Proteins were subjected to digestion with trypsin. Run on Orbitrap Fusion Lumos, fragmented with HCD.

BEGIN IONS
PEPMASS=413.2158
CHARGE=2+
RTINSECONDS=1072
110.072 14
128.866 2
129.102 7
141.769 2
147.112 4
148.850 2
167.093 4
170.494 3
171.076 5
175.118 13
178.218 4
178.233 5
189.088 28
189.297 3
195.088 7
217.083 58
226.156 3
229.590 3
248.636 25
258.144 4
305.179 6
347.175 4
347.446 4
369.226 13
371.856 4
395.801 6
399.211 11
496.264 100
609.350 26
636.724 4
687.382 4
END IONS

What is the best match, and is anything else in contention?
SELPSHR
Estimated confidence: 90%
Runners-up: none in contention

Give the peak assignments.
175.118: y1+, 399.211: y3+, 496.264: y4+, 248.636: y4++, 609.350: y5+, 305.179: y5++, 217.083: b2+, 189.088: a2+, 110.072: imm. H

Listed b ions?
b2.

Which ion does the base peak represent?
At m/z 496.264: y4+, corresponding to the last 4 residues (PSHR), charge 1+.